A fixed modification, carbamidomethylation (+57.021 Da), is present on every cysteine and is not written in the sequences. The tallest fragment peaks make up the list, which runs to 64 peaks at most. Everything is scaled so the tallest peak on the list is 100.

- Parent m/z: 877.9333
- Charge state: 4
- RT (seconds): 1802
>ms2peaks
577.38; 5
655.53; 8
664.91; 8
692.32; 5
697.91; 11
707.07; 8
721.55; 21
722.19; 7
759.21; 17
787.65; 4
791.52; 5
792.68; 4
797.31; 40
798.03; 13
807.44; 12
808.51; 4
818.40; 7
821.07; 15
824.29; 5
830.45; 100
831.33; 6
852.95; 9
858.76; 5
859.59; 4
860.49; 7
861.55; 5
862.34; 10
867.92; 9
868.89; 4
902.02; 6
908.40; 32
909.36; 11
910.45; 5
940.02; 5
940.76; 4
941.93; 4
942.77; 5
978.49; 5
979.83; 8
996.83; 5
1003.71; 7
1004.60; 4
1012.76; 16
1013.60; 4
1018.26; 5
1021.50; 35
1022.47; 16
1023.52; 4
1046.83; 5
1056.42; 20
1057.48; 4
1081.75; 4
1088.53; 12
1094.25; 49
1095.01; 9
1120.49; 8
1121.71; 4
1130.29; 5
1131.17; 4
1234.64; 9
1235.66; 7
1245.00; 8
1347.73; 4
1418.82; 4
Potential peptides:
  TKLDDIE(me)LDDNAKPANSHVALNVITDDDGTER (0.35)
  TKLDDIELD(me)DNAKPANSHVALNVITDDDGTER (0.10)
  TK(me)LDDIELDDNAKPANSHVALNVITDDDGTER (0.10)
  TKLD(me)DIELDDNAKPANSHVALNVITDDDGTER (0.10)
  none of these (0.35)
These differ only in where the modification sits.
Precursor neutral mass: 3507.704 Da
Peaks accounted for, assuming the first:
577.38  y5
664.91  b18 3+
692.32  y6
697.91  b19 3+
721.55  b20 3+
759.21  b21 3+ or y14 2+
797.31  b22 3+
807.44  y7
808.51  y7 13C
830.45  b23 3+
867.92  b24 3+
908.40  y8
909.36  y8 13C
942.77  b8
979.83  y27 3+
996.83  b18 2+
1012.76  y19 2+
1021.50  y9
1022.47  y9 13C
1056.42  y29 3+
1081.75  b20 2+
1094.25  y30 3+
1120.49  y10
1234.64  y11
1235.66  y11 13C
1245.00  b23 2+
1347.73  y12
1418.82  y13

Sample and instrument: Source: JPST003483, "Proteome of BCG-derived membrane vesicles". The sample originates from Mycobacterium tuberculosis variant bovis BCG. Recorded for this sample: strain: BCG; material: membrane vesicles; extract: SDS-PAGE in-gel tryptic digest. Enzymatic digestion was performed using trypsin. Instrument: LTQ Orbitrap Velos Pro. Fragments were measured at unit resolution, so match them within 0.5 m/z.